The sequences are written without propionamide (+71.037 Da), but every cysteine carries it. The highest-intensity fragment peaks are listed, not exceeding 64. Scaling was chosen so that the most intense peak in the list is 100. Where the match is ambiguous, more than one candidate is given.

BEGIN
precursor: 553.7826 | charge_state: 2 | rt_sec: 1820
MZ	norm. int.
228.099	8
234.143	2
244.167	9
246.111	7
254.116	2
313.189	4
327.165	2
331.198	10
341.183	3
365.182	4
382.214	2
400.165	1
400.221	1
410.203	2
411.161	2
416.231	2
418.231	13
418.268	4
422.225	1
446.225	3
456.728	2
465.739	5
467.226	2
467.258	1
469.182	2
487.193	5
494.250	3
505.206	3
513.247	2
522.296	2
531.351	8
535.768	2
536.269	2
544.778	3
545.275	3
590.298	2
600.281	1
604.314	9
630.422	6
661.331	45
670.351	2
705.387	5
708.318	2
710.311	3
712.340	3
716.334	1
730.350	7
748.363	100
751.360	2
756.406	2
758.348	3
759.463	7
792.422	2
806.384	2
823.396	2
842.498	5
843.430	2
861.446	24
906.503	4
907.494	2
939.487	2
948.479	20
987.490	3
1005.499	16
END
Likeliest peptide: TGSLSGWSSPK, 99%
PTMs: none
Molecular formula: C48H75N13O17
Precursor mass error: +9.3 ppm
Share of listed intensity explained: 74%
Backbone bonds with an ion: 9 of 10
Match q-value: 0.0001
Species: Homo sapiens
Measured neutral mass: 1105.551 Da
Stretches of unproven order: P10-K11
Identified fragments: 228.099 b3-H2O, 244.167 y2, 246.111 b3, 313.189 y3-H2O, 331.198 y3, 341.183 b4-H2O, 400.221 y4-H2O, 418.231 y4, 422.225 y8-H2O++, 446.225 b5, 465.739 y9-H2O++, 494.250 y10-H2O++, 544.778 p-H2O++, 545.275 p-H2O++ M+1, 604.314 y5, 661.331 y6, 730.350 y7-H2O, 748.363 y7, 758.348 b8-H2O, 843.430 y8-H2O, 861.446 y8, 948.479 y9, 987.490 y10-H2O, 1005.499 y10

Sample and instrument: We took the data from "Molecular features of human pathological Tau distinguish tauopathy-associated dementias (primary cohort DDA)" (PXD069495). Sampled organism(s): Homo sapiens. The digestion used trypsin. Mass spectrometer: timsTOF Pro.